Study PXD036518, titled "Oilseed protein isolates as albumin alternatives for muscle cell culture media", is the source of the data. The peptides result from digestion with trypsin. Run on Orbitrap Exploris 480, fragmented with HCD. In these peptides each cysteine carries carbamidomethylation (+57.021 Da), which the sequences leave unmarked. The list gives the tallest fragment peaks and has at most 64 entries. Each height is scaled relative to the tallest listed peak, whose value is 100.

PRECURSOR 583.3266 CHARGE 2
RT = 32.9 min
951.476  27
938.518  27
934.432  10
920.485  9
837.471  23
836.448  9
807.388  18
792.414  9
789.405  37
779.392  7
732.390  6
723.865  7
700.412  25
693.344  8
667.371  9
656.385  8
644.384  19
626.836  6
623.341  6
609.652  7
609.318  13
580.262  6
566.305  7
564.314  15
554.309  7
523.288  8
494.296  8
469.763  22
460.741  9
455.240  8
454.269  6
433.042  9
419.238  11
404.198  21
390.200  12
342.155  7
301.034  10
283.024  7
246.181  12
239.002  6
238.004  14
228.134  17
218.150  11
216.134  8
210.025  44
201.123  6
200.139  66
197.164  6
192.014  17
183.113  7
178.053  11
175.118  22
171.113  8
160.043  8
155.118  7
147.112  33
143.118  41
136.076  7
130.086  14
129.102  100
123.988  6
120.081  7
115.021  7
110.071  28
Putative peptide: NITHGFHLVK
Reliability: 99%
Other candidates: none found
Formula: C54H84N16O13
Monoisotopic mass: 1164.6404 Da
Precursor error: -1.5 ppm
Share of listed intensity explained: 47%
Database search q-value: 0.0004
Peak assignments:
951.476  27 (unassigned)
938.518  27 (y8)
934.432  10 (unassigned)
920.485  9 (unassigned)
837.471  23 (y7)
836.448  9 (unassigned)
807.388  18 (b7)
792.414  9 (unassigned)
789.405  37 (unassigned)
779.392  7 (a7)
732.390  6 (unassigned)
723.865  7 (unassigned)
700.412  25 (y6)
693.344  8 (unassigned)
667.371  9 (unassigned)
656.385  8 (unassigned)
644.384  19 (unassigned)
626.836  6 (unassigned)
623.341  6 (unassigned)
609.652  7 (unassigned)
609.318  13 (unassigned)
580.262  6 (unassigned)
566.305  7 (unassigned)
564.314  15 (unassigned)
554.309  7 (unassigned)
523.288  8 (unassigned)
494.296  8 (unassigned)
469.763  22 (y8^2+)
460.741  9 (b8^2+)
455.240  8 (internal-GFHL)
454.269  6 (unassigned)
433.042  9 (unassigned)
419.238  11 (y7^2+)
404.198  21 (b7^2+)
390.200  12 (unassigned)
342.155  7 (internal-HGF)
301.034  10 (unassigned)
283.024  7 (unassigned)
246.181  12 (y2)
239.002  6 (unassigned)
238.004  14 (unassigned)
228.134  17 (b2)
218.150  11 (unassigned)
216.134  8 (unassigned)
210.025  44 (unassigned)
201.123  6 (unassigned)
200.139  66 (a2)
197.164  6 (unassigned)
192.014  17 (unassigned)
183.113  7 (unassigned)
178.053  11 (unassigned)
175.118  22 (unassigned)
171.113  8 (unassigned)
160.043  8 (unassigned)
155.118  7 (unassigned)
147.112  33 (y1)
143.118  41 (unassigned)
136.076  7 (unassigned)
130.086  14 (y1-17)
129.102  100 (y1-18)
123.988  6 (unassigned)
120.081  7 (imm(F))
115.021  7 (unassigned)
110.071  28 (imm(H))